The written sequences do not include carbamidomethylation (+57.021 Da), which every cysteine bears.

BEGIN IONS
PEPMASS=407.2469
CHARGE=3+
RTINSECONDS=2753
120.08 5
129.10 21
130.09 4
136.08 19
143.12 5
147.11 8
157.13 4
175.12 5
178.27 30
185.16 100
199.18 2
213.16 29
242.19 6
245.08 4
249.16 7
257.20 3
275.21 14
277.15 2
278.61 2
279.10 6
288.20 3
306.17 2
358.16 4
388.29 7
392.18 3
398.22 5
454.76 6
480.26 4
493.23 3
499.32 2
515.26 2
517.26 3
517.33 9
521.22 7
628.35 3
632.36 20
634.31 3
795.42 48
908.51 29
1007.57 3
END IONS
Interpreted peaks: y1-H2O+ 129.10, y1-NH3+ 130.09, imm. Y 136.08, y1+ 147.11, a2+ 185.16, b2+ 213.16, int. IK 242.19, int. DE 245.08, int. LY-CO 249.16, y2-H2O+ 257.20, y2+ 275.21, int. LY 277.15, int. YD 279.10, int. DEI 358.16, y3+ 388.29, int. LYD 392.18, y6++ 398.22, y7++ 454.76, y4-H2O+ 499.32, y4+ 517.33, int. LYDE 521.22, y5+ 632.36, y6+ 795.42, y7+ 908.51, y8+ 1007.57
Best hit: VLVLYDEIKK
Confidence: fair, 80%
Competing matches: VLVLYDELKK [speculative, 20%]
I/L variants: identical fragment masses.

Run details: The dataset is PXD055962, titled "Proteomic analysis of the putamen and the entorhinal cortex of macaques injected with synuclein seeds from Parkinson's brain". Recorded for this sample: organism: Papio (baboon). Digestion enzyme: trypsin. Acquisition: HCD on Orbitrap Fusion Lumos.